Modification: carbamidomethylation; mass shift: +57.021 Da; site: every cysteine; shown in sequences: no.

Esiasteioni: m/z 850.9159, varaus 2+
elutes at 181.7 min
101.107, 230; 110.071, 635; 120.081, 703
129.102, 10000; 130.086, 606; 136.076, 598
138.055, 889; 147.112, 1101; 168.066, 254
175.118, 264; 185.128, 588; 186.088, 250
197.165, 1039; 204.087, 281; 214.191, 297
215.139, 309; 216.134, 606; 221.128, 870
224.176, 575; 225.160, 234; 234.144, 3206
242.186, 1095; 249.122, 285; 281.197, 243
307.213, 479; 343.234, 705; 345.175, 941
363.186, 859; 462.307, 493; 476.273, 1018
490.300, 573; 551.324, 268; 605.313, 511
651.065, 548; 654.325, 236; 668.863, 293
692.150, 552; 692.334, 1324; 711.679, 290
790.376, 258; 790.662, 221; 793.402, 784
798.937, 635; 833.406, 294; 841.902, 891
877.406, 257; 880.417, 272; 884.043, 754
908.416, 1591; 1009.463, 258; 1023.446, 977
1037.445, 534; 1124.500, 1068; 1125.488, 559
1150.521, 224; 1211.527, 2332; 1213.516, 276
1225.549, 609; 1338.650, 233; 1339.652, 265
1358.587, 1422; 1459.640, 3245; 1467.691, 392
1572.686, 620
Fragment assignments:
- a1, 101.107
- imm. F, 120.081
- y1-H2O, 129.102
- y1-NH3, 130.086
- y1, 147.112
- a2, 214.191
- internal IT, 215.139
- y2-H2O, 216.134
- internal TF-CO, 221.128
- b2-H2O, 224.176
- b2-NH3, 225.160
- y2, 234.144
- b2, 242.186
- internal TF, 249.122
- b3, 343.234
- y3-H2O, 345.175
- y3, 363.186
- a4, 462.307
- y4, 476.273
- b4, 490.300
- y5, 605.313
- y6, 692.334
- b7, 793.402
- precursor-H2O++, 841.902
- y8, 908.416
- y9, 1023.446
- y10, 1124.500
- y11, 1211.527
- b11, 1225.549
- b12, 1338.650
- b12 M+1, 1339.652
- y12, 1358.587
- y13, 1459.640
- b13, 1467.691
Possible peptides: {"KITFSTDSESELESK": "99%"}
Modified residues: none | Chemical formula: C72H117N17O30 | Theoretical neutral mass: 1699.8152 Da | Cleavages seen: 12 of 14 | Source protein: Cylicin-1 (CYLC1, P35663) | Location: 402-416 | Observed mass: 1699.817 Da

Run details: Sampled organism(s): Homo sapiens. Sample details: material: ejaculated spermatozoa. The protein sample was treated with trypsin for digestion. Fragmentation: HCD.